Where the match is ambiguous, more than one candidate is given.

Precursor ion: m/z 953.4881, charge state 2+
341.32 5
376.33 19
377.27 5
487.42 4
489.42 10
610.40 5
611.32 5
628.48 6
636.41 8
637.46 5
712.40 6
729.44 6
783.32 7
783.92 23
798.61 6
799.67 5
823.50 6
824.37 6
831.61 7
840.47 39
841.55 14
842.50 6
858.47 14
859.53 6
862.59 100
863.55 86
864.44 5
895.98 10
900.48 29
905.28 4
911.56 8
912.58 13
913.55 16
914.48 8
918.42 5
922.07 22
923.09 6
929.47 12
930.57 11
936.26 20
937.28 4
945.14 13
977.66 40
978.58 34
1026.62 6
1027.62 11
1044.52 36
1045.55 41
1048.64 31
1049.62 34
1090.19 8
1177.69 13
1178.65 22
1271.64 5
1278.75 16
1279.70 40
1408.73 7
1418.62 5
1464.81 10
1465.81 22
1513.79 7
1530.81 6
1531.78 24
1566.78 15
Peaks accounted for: y1 376.33; y2 489.42; y3 636.41; y5 862.59; y6 977.66; y7 1048.64; y8 1177.69; y9 1278.75; y11 1464.81; b3 341.32; b6 628.48; b7 729.44; b8 858.47; b9 929.47; b10 1044.52; b14 1530.81; b6-H2O 610.40; b7-NH3 712.40; b9-H2O 911.56; b9-NH3 912.58; b10-H2O 1026.62; b10-NH3 1027.62; b14-NH3 1513.79; y1 M+1 377.27; b8 M+1 859.53
Rank 1: NLLTGETEADPEM(ox)IK(tmt)
Estimated probability: 99%
Modified residues: oxidation on M13 and a TMT 6/10/11-plex tag on K15; Molecular formula: C78[13C]4H137N18[15N]O30S; Theoretical neutral mass: 1904.9604 Da; Intensity explained: 39%; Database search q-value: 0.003; Source protein: Putative lipid scramblase CLPTM1 (CLPTM1, O96005); Residues the ladder does not order: N1-L3, G5-E6, P11-E12

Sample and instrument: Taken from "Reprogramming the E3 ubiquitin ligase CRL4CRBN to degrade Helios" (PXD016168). The sample was prepared from Homo sapiens. Sample conditions: run type: fraction series; strain: Jurkat; material: cells; health: T-cell acute lymphoblastic leukemia cell line; time: 4 hours; tmt channels: vehicle (DMSO) x3, ALV1 1 µM, ALV2 1 µM; fraction: 16. Enzyme: trypsin. Setup: Orbitrap Fusion Lumos, CID. Expect fragment mass errors of up to 0.5 m/z.